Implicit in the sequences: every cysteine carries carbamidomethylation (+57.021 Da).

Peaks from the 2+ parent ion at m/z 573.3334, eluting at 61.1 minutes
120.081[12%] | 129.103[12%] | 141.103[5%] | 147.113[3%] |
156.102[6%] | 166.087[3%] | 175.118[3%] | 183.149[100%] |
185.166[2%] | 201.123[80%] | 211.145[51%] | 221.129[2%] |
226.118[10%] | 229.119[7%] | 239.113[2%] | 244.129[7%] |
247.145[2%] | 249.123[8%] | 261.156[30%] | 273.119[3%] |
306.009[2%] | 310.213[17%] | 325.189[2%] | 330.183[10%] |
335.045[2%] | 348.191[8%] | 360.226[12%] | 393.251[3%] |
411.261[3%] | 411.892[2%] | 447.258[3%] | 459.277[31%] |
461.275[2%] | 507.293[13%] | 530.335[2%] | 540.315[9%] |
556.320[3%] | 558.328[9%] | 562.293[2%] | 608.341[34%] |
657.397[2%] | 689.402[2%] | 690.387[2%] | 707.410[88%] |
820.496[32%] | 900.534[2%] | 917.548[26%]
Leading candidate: DIPIVTFVNK
Confidence: high
Mods: none
Molecular formula: C54H88N12O15
Calculated monoisotopic mass: 1144.6492 Da
Mass error: +2.6 ppm
Matched intensity: 91%
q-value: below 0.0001
Organism: Brucella abortus
Order not fixed by the main ion series: D1-I2
Identified fragments:
120.081 → F immonium
129.103 → y(1)-H2O
147.113 → y(1)
183.149 → int. IP-CO
201.123 → a(2)
211.145 → int. IP
221.129 → int. TF-CO
229.119 → b(2)
244.129 → y(2)-NH3
247.145 → int. FV
249.123 → int. TF
261.156 → y(2)
310.213 → int. PIV
330.183 → int. VTF-H2O
348.191 → int. VTF
360.226 → y(3)
411.261 → int. PIVT
447.258 → int. VTFV
459.277 → y(8)++
461.275 → int. IVTF
507.293 → y(4)
558.328 → int. PIVTF
608.341 → y(5)
657.397 → int. PIVTFV
689.402 → y(6)-H2O
690.387 → y(6)-NH3
707.410 → y(6)
820.496 → y(7)
917.548 → y(8)

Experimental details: The specimen is from Brucella abortus. The sample: strain: 104-M; material: cells. Proteolysis: trypsin. Mass spectrometer used: Q Exactive.